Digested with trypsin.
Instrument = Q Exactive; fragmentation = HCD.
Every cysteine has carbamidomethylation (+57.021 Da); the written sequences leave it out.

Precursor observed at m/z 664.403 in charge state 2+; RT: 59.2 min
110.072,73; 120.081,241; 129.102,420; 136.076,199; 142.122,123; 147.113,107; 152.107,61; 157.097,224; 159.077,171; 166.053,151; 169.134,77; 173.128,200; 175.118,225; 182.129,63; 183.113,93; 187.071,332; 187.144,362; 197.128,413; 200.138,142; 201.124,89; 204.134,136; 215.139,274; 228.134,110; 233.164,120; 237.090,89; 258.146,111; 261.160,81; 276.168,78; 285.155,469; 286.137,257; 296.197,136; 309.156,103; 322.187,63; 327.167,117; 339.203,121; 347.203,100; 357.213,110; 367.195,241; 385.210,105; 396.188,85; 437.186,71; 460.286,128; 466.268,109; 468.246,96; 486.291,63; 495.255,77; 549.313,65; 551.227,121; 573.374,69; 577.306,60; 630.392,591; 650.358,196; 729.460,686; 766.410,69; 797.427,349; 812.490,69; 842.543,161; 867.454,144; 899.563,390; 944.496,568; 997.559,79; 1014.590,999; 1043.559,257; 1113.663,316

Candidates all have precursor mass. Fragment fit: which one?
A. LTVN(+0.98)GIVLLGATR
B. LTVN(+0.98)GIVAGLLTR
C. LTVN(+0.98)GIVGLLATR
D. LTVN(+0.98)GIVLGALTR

Answer: C (LTVN(+0.98)GIVGLLATR).

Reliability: very high
Marked peaks: internal VG-28 (129.10), internal VG (157.10), internal TV-28 (173.13), y1 (175.12), internal TV-18 (183.11), a2 (187.14), b2-18 (197.13), internal TV (201.12), b2 (215.14), y2 (276.17), internal N(+0.98)GI (286.14), b3-18 (296.20), y3 (347.20), internal VN(+0.98)GI (385.21), y4 (460.29), b5-18 (468.25), y5 (573.37), y6 (630.39), y7 (729.46), y8 (842.54), y9 (899.56), y10-17 (997.56), y10 (1014.59), y11 (1113.66)